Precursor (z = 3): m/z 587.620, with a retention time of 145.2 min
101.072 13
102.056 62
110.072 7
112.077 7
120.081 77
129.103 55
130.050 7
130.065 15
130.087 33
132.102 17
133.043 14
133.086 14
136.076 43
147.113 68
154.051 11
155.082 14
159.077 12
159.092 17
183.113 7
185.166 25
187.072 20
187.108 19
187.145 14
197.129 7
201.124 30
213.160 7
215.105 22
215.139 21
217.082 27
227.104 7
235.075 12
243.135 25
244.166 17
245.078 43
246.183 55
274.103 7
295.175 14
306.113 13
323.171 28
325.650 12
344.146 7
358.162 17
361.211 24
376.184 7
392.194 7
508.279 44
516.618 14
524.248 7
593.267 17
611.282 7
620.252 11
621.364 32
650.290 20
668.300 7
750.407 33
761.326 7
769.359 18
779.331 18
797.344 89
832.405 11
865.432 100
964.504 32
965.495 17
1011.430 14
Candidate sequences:
1) PGPASGGSGEVDELFDVK | very high, 99%
Chemical formula: C76H117N19O29
Intensity explained: 73%
Species: Homo sapiens
Observed mass: 1759.838 Da
Order taken from the database: P3-A4, S5-G7
Peak labels:
m/z 102.056: imm(E)
m/z 120.081: imm(F)
m/z 129.103: y1-H2O
m/z 130.087: y1-NH3
m/z 147.113: y1
m/z 155.082: b2
m/z 159.077: internal-AS
m/z 187.072: internal-GE
m/z 187.108: internal-VD-CO
m/z 215.105: internal-VD
m/z 215.139: internal-EL-CO
m/z 217.082: internal-DE-CO
m/z 243.135: internal-EL
m/z 245.078: internal-DE
m/z 246.183: y2
m/z 274.103: internal-SGE
m/z 295.175: a4
m/z 323.171: b4
m/z 344.146: internal-EVD
m/z 358.162: internal-DEL
m/z 361.211: y3
m/z 392.194: b5-H2O
m/z 508.279: y4
m/z 524.248: b7
m/z 593.267: b8-H2O
m/z 611.282: b8
m/z 621.364: y5
m/z 650.290: b9-H2O
m/z 668.300: b9
m/z 750.407: y6
m/z 779.331: b10-H2O
m/z 797.344: b10
m/z 832.405: y17++
m/z 865.432: y7
m/z 964.504: y8

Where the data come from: Sample from Homo sapiens. Recorded for this sample: material: colorectal tissue, microdissected cells (FFPE); clinical group: adenoma. Fragmentation was done with HCD.